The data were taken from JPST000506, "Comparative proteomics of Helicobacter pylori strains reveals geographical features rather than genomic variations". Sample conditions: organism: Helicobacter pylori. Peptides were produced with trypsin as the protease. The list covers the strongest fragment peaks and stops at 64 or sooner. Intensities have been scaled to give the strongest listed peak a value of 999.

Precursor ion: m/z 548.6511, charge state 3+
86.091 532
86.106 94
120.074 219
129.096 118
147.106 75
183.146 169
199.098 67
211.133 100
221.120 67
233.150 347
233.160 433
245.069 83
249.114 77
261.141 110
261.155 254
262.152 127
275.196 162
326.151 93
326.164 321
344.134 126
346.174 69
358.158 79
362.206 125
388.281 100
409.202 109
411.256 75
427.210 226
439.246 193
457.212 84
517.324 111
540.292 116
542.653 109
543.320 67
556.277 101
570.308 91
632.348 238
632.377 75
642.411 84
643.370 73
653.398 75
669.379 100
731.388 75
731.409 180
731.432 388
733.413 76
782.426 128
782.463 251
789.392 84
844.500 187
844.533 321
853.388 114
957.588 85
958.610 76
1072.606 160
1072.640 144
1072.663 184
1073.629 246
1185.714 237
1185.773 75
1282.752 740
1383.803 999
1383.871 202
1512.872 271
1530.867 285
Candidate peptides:
  IFTPIDIIVDEIKK (99%)
PTMs: none; Formula: C78H130N16O22; Theoretical neutral mass: 1642.9546 Da; Precursor error: -14.0 ppm; Intensity explained: 43%; Observed mass: 1642.931 Da
Peak annotations:
  233.160 a(2)
  261.155 b(2)
  346.174 int. FTP
  358.158 int. DEI
  362.206 b(3)
  517.324 y(4)
  542.653 prec-H2O+++
  632.348 y(5)
  731.432 y(6)
  782.426 b(7)-H2O
  844.500 y(7)
  957.588 y(8)
  1072.640 y(9)
  1185.714 y(10)
  1282.752 y(11)
  1383.803 y(12)
  1512.872 y(13)-H2O
  1530.867 y(13)